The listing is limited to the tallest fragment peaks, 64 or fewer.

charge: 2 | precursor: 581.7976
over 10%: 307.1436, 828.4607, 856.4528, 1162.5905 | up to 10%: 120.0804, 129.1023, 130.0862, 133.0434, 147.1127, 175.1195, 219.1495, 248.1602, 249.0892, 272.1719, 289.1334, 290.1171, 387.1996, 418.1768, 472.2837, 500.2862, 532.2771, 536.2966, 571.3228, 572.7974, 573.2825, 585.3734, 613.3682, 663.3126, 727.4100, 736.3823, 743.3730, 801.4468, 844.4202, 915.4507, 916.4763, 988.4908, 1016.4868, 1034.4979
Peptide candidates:
  RTELLNEC(+57.02)K, probability 0.99
Modifications: carbamidomethylation on C8; Chemical formula: C47H83N15O17S; Calculated monoisotopic mass: 1161.5812 Da; Precursor mass error: -0.5 ppm; Share of listed intensity explained: 84%; Protein's organism: Trichoplusia ni; Observed mass: 1161.581 Da
Identified fragments: y1+ = 147.1127, y2+ = 307.1436, y5+ = 663.3126, b3+ = 387.1996, b4+ = 500.2862, b5+ = 613.3682, b6+ = 727.4100, b7+ = 856.4528, b8+ = 1016.4868, y1-H2O+ = 129.1023, y1-NH3+ = 130.0862, y2-H2O+ = 289.1334, y2-NH3+ = 290.1171, y3-H2O+ = 418.1768, a5+ = 585.3734, a7+ = 828.4607, a8+ = 988.4908, precursor-H2O++ = 572.7974, precursor-NH3++ = 573.2825, precursor+ = 1162.5905, imm. C(cam) = 133.0434

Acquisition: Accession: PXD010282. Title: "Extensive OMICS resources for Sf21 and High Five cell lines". The study covers Spodoptera frugiperda and Trichoplusia ni. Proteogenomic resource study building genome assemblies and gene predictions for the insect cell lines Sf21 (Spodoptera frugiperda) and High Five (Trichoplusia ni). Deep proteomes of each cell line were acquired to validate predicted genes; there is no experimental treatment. The sample was digested using trypsin. Fragment peaks have been charge-reduced to 1+ wherever their charge could be determined.